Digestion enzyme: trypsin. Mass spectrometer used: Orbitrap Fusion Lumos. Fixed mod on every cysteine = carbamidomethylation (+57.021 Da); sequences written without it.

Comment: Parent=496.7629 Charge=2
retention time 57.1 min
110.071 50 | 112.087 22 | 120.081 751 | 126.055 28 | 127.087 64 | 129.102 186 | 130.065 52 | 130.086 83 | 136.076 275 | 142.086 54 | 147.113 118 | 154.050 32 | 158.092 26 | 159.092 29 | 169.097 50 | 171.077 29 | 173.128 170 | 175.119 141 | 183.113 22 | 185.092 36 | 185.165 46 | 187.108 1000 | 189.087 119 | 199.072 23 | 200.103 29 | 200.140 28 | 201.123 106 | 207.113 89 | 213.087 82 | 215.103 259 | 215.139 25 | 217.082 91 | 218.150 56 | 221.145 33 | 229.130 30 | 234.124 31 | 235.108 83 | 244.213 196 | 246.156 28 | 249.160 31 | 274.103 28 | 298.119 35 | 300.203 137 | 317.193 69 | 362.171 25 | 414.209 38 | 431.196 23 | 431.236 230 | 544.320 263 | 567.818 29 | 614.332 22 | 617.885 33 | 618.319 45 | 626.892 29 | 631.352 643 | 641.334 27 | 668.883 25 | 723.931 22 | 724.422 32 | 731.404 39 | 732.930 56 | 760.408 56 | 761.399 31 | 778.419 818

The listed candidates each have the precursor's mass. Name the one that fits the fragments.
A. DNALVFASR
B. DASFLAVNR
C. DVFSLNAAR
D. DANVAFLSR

Candidate C, DVFSLNAAR. b and y ions matched in the spectrum: 1 for A, 2 for B, 9 for C and 1 for D.

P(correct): 99%
Explained peaks: imm. R-NH3 = 112.087, imm. F = 120.081, y1-NH3+ = 158.092, int. SL-CO = 173.128, y1+ = 175.119, int. SL-H2O = 183.113, a2+ = 187.108, int. SL = 201.123, int. FS-CO = 207.113, b2+ = 215.103, y2-NH3+ = 229.130, int. FS = 235.108, y2+ = 246.156, y3+ = 317.193, b3+ = 362.171, y4-NH3+ = 414.209, b4-H2O+ = 431.196, y4+ = 431.236, y5+ = 544.320, y6-NH3+ = 614.332, y6+ = 631.352, y7-H2O+ = 760.408, y7-NH3+ = 761.399, y7+ = 778.419